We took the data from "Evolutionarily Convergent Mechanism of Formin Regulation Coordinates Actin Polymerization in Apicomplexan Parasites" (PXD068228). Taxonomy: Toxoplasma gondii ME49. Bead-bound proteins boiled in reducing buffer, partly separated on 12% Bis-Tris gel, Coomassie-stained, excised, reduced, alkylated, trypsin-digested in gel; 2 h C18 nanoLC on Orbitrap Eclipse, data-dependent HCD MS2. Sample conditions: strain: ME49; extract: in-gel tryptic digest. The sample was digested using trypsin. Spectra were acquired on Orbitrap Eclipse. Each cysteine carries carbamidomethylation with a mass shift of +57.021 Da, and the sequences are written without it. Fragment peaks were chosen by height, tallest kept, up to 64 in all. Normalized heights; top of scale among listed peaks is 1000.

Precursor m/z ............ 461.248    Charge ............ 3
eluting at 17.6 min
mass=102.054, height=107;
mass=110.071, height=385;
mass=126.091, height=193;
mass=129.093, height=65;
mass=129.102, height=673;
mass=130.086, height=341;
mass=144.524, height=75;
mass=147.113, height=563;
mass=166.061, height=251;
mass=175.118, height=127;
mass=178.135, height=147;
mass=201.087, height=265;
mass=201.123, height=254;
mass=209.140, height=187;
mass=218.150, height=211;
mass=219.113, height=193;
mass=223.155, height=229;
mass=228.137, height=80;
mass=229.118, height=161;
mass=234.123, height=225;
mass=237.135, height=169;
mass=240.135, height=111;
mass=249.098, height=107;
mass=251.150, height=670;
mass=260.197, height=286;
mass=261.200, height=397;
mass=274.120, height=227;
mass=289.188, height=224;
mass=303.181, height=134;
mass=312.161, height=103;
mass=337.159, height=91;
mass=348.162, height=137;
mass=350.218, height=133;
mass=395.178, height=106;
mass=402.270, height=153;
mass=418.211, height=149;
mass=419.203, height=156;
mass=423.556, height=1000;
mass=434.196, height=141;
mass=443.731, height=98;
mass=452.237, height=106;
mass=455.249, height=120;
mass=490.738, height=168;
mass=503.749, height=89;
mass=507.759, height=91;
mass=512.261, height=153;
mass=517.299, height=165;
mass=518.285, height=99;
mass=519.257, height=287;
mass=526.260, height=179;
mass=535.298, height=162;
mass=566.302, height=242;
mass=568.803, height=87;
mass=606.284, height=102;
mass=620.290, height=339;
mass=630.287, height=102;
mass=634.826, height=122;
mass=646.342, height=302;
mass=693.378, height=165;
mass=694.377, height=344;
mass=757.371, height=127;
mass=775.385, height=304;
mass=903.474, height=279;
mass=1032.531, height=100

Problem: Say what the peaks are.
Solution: y1 +K = 147.113; y2 +A = 218.150; y3 +A = 289.188; y4 +I = 402.270; y5 +D = 517.299; y6 +E = 646.342; y7 +E = 775.385; y8 +K = 903.474; y8++ = 452.237; y9 +E = 1032.531; y10++ +V = 566.302; y11++ +H = 634.826; y11+++ = 423.556; b2 +LH = 251.150; b3 +V = 350.218; b4++ +E = 240.135; b8++ = 490.738; y1-H2O = 129.102; y1-NH3 = 130.086; y2-NH3 = 201.123; y7-H2O = 757.371; y8-NH3++ = 443.731; y9-H2O++ = 507.759; a2 = 223.155; prec-H2O+++ = 455.249; int HV-CO = 209.140; int VE = 229.118; int HV = 237.135; imm. E = 102.054; imm. H = 110.071

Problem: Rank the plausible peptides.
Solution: LHVEKEEDIAAK, almost certain, 99%